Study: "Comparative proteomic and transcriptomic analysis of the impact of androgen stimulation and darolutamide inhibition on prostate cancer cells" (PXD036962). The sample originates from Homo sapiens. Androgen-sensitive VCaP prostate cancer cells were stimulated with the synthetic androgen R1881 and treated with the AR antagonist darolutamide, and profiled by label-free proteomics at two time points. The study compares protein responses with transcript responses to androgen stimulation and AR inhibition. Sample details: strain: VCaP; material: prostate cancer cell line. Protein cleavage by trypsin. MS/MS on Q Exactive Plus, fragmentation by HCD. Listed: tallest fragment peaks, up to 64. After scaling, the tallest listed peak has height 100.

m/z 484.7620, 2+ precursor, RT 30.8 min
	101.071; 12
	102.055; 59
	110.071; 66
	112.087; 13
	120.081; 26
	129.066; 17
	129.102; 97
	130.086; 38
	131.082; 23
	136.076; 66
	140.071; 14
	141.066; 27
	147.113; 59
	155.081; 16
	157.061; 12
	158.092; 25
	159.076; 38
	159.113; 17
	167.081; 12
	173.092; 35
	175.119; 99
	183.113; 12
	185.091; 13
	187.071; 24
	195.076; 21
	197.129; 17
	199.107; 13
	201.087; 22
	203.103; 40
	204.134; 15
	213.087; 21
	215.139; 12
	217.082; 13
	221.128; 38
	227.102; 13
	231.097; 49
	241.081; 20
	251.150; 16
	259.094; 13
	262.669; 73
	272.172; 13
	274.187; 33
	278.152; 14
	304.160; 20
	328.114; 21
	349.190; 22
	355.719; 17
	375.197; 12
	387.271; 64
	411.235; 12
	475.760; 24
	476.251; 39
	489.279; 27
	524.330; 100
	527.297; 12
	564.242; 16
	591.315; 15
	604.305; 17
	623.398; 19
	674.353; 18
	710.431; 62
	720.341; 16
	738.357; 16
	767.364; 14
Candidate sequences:
1. EESVHLVR (high, 99%)
From protein: Protein CLEC16A (CLEC16A, Q2KHT3)
Protein positions: 594-601
Protein's organism: Homo sapiens
Observed mass: 967.509 Da
What each peak is: 102.055 a1 | 110.071 H immonium | 112.087 R-NH3 immonium | 158.092 y1-NH3 | 175.119 y1 | 217.082 ES internal | 231.097 a2 | 241.081 b2-H2O | 251.150 HL internal | 259.094 b2 | 262.669 y4++ | 274.187 y2 | 328.114 b3-H2O | 355.719 y6++ | 387.271 y3 | 411.235 y7-H2O++ | 475.760 prec-H2O++ | 476.251 prec-NH3++ | 524.330 y4 | 564.242 b5-H2O | 623.398 y5 | 710.431 y6